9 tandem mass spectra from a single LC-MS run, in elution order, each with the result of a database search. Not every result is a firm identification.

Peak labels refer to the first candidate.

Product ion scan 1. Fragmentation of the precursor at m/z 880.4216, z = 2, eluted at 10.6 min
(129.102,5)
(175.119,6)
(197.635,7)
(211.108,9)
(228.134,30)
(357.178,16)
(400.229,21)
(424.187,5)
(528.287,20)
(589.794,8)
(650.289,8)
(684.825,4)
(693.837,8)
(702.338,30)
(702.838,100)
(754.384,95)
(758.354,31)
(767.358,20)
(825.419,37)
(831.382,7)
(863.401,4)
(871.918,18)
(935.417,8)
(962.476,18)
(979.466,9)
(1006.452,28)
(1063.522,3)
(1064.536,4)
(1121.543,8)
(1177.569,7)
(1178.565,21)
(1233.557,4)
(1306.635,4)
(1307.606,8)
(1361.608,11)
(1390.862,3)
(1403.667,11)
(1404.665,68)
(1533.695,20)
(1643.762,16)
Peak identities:
ion	m/z
y1 +R	175.119
y3 +PQ	400.229
y5 +GA	528.287
y7 +PE	754.384
y8 +A	825.419
y9 +H	962.476
y10 +T	1063.522
y12 +GG	1177.569
y14 +PE	1403.667
y14^2	702.338
b2 +VQ	228.134
b3 +E	357.178
b9	935.417
b10 +A	1006.452
y15-NH3^2	758.354
y16-NH3	1643.762
b2-NH3	211.108
parent-NH3^2	871.918
Peptide matches:
1. VQEPEGGTHAPEGAPQR: almost certain
Mods: none
Bond coverage: 10 of 16
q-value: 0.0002

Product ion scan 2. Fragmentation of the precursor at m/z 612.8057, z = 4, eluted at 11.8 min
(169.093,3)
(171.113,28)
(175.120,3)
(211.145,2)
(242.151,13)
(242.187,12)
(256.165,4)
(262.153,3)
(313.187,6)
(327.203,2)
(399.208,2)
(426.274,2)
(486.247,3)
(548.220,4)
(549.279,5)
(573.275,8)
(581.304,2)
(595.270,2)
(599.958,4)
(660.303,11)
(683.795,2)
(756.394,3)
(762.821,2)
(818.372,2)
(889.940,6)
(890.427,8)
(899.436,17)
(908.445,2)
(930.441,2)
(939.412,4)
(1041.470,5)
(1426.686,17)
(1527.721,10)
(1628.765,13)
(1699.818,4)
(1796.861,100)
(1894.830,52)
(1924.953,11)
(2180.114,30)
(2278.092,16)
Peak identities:
ion	m/z
y1 +R	175.120
y2 +S	262.153
y3 +H	399.208
y4 +S	486.247
y5 +S	573.275
y6 +S	660.303
y8 +SA	818.372
y13^2	683.795
y15^2 +GT	762.821
y19	1894.830
y23	2278.092
b2 +AV	171.113
b3 +A	242.151
b4 +A	313.187
b5 +L	426.274
y11-H3PO4	1041.470
y15-H3PO4	1426.686
y16-H3PO4	1527.721
y17-H3PO4	1628.765
y18-H3PO4	1699.818
y19-H3PO4	1796.861
y19-NH3^2	939.412
y20-H3PO4	1924.953
y23-H3PO4	2180.114
internal LK	242.187
internal AAL	256.165
Peptide matches:
1. AVAALKPATTGTARPGS(+79.97)SASSSHSR: highly likely
2. AVAALKPATTGTARPGSS(+79.97)ASSSHSR: less likely
Mods: phosphorylation on S17
Bond coverage: 14 of 24
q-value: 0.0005

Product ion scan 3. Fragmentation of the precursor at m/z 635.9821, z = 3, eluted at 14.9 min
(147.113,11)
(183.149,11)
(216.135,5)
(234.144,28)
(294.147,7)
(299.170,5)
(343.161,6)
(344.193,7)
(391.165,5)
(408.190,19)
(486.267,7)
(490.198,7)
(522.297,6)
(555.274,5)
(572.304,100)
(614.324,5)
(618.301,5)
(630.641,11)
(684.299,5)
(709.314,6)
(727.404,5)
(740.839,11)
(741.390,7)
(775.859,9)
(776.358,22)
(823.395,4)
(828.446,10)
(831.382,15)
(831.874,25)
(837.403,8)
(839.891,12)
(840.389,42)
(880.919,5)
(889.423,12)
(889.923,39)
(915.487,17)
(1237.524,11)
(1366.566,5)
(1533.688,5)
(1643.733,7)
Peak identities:
ion	m/z
y1 +K	147.113
y2 +S	234.144
y5 +QW(+31.99)E	709.314
y9	1237.524
y10 +E	1366.566
y12^2 +AL	775.859
y13^2 +Q	839.891
y14^2 +V	889.423
y2-H2O	216.135
y12-NH3	1533.688
y13-NH3^2	831.382
y14-NH3^2	880.919
internal VQA	299.170
Peptide matches:
1. KVQALEQERDQW(+31.99)ESK: highly likely
Mods: dioxidation on W12
Bond coverage: 8 of 14
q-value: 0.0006

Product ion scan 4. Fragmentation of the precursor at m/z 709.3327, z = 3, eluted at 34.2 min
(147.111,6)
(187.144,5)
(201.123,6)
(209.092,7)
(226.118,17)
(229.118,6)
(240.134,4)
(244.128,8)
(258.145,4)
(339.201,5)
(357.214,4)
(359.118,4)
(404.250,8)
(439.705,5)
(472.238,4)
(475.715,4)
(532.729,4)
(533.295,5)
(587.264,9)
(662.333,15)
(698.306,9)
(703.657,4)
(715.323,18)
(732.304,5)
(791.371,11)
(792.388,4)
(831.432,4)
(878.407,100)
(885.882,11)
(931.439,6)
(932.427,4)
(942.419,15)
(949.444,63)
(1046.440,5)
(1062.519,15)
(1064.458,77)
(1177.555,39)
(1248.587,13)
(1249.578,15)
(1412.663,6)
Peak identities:
ion	m/z
y1 +K	147.111
y3 +KE	404.250
y4 +E	533.295
y5 +E	662.333
y6 +E	791.371
y7 +S	878.407
y9 +LA	1062.519
b2 +N(+0.98)K	244.128
b3 +L	357.214
b4 +D	472.238
b5 +D	587.264
b6 +Q	715.323
b7^2 +Y	439.705
b8 +A	949.444
b9 +D	1064.458
b9^2	532.729
b10 +L	1177.555
b11 +A	1248.587
y2-H2O	258.145
y8-H2O	931.439
y8-NH3	932.427
b2-H2O	226.118
b3-H2O	339.201
b6-NH3	698.306
b9-H2O	1046.440
parent-NH3^3	703.657
internal LD-CO	201.123
internal LD	229.118
internal DDQ	359.118
Peptide matches:
1. N(+0.98)KLDDQYADLASEEEKEK: highly likely
Mods: deamidation on N1
Bond coverage: 15 of 17
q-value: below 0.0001

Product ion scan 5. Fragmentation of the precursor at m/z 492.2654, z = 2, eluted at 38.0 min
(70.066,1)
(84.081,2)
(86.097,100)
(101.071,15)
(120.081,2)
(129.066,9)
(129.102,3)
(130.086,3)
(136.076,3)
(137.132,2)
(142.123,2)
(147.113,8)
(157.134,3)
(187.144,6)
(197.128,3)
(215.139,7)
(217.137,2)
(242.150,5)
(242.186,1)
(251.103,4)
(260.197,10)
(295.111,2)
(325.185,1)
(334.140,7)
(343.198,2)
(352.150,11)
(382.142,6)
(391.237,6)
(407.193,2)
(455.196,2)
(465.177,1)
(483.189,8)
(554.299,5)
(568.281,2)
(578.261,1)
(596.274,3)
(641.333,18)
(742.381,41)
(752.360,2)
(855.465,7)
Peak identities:
ion	m/z
y1 +K	147.113
y2 +I	260.197
y3 +M	391.237
y4 +Y	554.299
y5 +S	641.333
y6 +T	742.381
y7 +I	855.465
b2 +GA	129.066
b3 +I	242.150
b4 +T	343.198
y1-H2O	129.102
y1-NH3	130.086
y2-H2O	242.186
b4-H2O	325.185
a2	101.071
internal IT-CO	187.144
internal IT-H2O	197.128
internal IT	215.139
internal SY	251.103
internal YM	295.111
internal TSY-H2O	334.140
internal TSY	352.150
internal SYM	382.142
internal TSYM	483.189
immonium K-NH3	84.081
immonium L/I	86.097
immonium Y	136.076
Peptide matches:
1. GAITSYMIK: almost certain
Mods: none
Bond coverage: 7 of 8
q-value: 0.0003

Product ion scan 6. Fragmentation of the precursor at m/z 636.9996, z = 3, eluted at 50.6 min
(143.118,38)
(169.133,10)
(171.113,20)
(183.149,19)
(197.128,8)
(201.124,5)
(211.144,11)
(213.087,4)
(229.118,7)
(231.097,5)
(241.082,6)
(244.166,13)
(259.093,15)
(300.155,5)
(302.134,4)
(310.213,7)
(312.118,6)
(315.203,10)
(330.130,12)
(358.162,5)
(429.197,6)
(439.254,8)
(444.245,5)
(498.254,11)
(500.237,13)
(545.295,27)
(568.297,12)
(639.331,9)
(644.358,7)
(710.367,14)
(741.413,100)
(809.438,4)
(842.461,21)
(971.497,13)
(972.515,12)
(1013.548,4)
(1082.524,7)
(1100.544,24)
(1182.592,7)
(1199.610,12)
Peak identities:
ion	m/z
y2 +PK	244.166
y3 +A	315.203
y4 +E	444.245
y5 +T	545.295
y6 +V	644.358
y7 +P	741.413
y8 +T	842.461
y9 +E	971.497
y10 +E	1100.544
y11 +V	1199.610
b2 +AV	171.113
b3 +E	300.155
b4 +E	429.197
b5 +A	500.237
b7 +PI	710.367
b8 +V	809.438
y10-H2O	1082.524
y11-NH3	1182.592
a2	143.118
internal PV-CO	169.133
internal PI-CO	183.149
internal PV	197.128
internal VT	201.124
internal PI	211.144
internal ET-H2O	213.087
internal VE	229.118
internal ET	231.097
internal EE-H2O	241.082
internal EE	259.093
internal TEA	302.134
internal PIV	310.213
internal EEA-H2O	312.118
internal EEA	330.130
internal VEE	358.162
internal PIVE	439.254
internal PVTEA	498.254
internal PIVEE	568.297
Peptide matches:
1. AVEEAPIVEETPVTEAPK: almost certain
Mods: none
Bond coverage: 14 of 17
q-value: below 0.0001

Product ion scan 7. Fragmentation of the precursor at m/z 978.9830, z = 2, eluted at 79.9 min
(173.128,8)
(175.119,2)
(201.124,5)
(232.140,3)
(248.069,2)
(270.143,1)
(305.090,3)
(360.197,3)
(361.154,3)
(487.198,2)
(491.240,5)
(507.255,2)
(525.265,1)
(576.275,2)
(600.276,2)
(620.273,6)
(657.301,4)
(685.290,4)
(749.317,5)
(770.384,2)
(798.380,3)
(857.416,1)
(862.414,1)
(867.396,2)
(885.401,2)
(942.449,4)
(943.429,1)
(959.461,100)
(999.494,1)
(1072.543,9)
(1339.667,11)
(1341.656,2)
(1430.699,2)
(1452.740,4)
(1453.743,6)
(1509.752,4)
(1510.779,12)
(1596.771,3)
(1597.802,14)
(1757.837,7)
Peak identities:
ion	m/z
y1 +R	175.119
y2 +G	232.140
y3 +Q	360.197
y4 +M	491.240
y5 +E	620.273
y6 +E	749.317
y7 +L	862.414
y8 +P	959.461
y9 +I	1072.543
y12 +N(-17.03)GL	1339.667
y13 +L	1452.740
y14 +G	1509.752
b2 +TV	201.124
b3 +C(+57.02)	361.154
b9	885.401
y8-NH3	942.449
b5-H2O	487.198
b6-H2O	600.276
b9-H2O	867.396
a2	173.128
a9	857.416
internal C(+57.02)S	248.069
internal C(+57.02)SG	305.090
y13 13C	1453.743
Peptide matches:
1. TVC(+57.02)SGLN(-17.03)GLIPLEEMQGR: more likely than not

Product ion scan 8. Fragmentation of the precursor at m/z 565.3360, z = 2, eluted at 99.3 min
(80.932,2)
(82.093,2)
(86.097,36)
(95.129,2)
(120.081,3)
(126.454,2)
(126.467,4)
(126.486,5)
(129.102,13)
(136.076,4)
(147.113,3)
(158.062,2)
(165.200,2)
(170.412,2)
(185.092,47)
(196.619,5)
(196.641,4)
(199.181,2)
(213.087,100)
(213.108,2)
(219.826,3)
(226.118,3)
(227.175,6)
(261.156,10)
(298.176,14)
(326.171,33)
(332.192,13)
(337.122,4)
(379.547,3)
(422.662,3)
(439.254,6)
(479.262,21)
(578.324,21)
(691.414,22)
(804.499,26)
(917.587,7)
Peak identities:
ion	m/z
y1 +K	147.113
y2 +N	261.156
y3 +A	332.192
y4 +F	479.262
y5 +V	578.324
y6 +L	691.414
y7 +L	804.499
y8 +L	917.587
b2 +(+26.02)-DA	213.087
b3 +L	326.171
b4 +L	439.254
y1-H2O	129.102
a2	185.092
a3	298.176
internal LL-CO	199.181
internal LL	227.175
immonium L/I	86.097
immonium F	120.081
Peptide matches:
1. (+26.02)-DALLLVFANK: highly likely
Mods: an acetaldehyde adduct on the N-terminus
Bond coverage: 8 of 9
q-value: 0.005

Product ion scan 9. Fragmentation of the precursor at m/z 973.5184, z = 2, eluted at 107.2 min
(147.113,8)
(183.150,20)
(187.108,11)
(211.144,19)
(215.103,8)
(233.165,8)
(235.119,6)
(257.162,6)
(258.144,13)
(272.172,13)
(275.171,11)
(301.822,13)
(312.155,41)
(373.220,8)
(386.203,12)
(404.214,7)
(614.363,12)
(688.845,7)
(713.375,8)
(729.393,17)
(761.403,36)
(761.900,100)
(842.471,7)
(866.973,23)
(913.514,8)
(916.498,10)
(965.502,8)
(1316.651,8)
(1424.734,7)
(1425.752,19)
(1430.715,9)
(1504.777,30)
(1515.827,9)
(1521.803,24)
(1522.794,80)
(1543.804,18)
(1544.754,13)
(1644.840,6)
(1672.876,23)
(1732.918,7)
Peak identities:
ion	m/z
y1 +K	147.113
y2 +Q	275.171
y3 +E	404.214
y12	1424.734
y13 +P	1521.803
y13^2	761.403
b2 +DV	215.103
b3 +P	312.155
b12	1316.651
y2-H2O	257.162
y2-NH3	258.144
y3-H2O	386.203
y13-NH3	1504.777
a2	187.108
Peptide matches:
1. DVPLPPFGQLTEIIEQK and a sodium ion in place of a proton (+21.982 Da), position not fixed by the fragments: highly likely

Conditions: The sample was taken from Sordaria macrospora. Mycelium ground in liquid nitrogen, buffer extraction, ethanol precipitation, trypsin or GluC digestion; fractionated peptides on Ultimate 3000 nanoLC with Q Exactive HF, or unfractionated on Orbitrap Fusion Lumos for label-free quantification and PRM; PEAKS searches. The sample was digested using trypsin.